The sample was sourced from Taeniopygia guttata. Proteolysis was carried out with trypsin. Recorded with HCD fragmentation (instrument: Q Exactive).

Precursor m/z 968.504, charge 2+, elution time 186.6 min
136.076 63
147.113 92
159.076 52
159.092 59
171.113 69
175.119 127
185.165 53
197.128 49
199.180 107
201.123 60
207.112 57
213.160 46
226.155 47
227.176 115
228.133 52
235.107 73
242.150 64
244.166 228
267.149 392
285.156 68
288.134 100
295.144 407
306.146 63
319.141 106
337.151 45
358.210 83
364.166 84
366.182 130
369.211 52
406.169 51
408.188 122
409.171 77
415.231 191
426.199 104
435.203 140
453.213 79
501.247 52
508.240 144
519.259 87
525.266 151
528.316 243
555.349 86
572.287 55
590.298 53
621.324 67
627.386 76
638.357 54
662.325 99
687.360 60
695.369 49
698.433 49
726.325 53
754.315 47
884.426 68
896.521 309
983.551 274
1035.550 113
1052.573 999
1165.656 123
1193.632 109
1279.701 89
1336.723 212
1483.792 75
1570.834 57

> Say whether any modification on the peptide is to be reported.
Yes, it bears dehydration on S9.

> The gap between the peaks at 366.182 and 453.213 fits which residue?
The gap amounts to 87.031; the matching residue is serine (S) at residue mass 87.032.

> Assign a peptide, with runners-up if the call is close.
FFASFGNLS[Dehydrated]SPTAVLGNPK - highly likely, 90%

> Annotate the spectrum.
y1 147.113, int(AS) 159.076, int(AV) 171.113, int(VL-CO) 185.165, int(SF-CO) 207.112, int(VL) 213.160, y2-H2O 226.155, int(NL) 228.133, int(SF) 235.107, y2 244.166, a2 267.149, int(GNL) 285.156, int(FAS-H2O) 288.134, b2 295.144, int(FAS) 306.146, int(FGN) 319.141, y3 358.210, b3 366.182, int(PTAV) 369.211, y4 415.231, b4-H2O 435.203, b4 453.213, y5 528.316, y6 627.386, b7-NH3 754.315, b8 884.426, y9 896.521, y10 983.551, y11-NH3 1035.550, y11 1052.573, y12 1165.656, y13 1279.701, y14 1336.723, y15 1483.792, y16 1570.834